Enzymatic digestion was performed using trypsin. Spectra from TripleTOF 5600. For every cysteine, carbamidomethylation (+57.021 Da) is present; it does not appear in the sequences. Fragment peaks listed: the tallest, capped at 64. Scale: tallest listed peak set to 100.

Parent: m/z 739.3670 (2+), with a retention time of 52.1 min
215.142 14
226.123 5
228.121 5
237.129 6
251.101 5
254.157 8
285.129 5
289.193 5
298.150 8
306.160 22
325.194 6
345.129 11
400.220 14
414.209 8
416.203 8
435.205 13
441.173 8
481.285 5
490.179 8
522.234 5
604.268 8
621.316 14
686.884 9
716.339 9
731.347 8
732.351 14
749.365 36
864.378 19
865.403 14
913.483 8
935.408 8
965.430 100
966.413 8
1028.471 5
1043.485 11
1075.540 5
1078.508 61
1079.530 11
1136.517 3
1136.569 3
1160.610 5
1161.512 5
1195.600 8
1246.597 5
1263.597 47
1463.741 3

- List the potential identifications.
  TLGQITDQVSEMR (99%)

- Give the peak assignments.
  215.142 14 b2+
226.123 5 ?
228.121 5 ?
237.129 6 ?
251.101 5 ?
254.157 8 ?
285.129 5 ?
289.193 5 ?
298.150 8 ?
306.160 22 y2+
325.194 6 ?
345.129 11 ?
400.220 14 b4+
414.209 8 ?
416.203 8 ?
435.205 13 y3+
441.173 8 ?
481.285 5 ?
490.179 8 ?
522.234 5 y4+
604.268 8 y5-NH3+
621.316 14 ?
686.884 9 ?
716.339 9 ?
731.347 8 y6-H2O+
732.351 14 ?
749.365 36 y6+
864.378 19 y7+
865.403 14 ?
913.483 8 ?
935.408 8 ?
965.430 100 y8+
966.413 8 ?
1028.471 5 ?
1043.485 11 ?
1075.540 5 ?
1078.508 61 y9+
1079.530 11 ?
1136.517 3 ?
1136.569 3 ?
1160.610 5 ?
1161.512 5 ?
1195.600 8 ?
1246.597 5 y11-NH3+
1263.597 47 y11+
1463.741 3 ?

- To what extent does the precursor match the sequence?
  With a calculated m/z of 739.3694, the error comes to -3.2 ppm.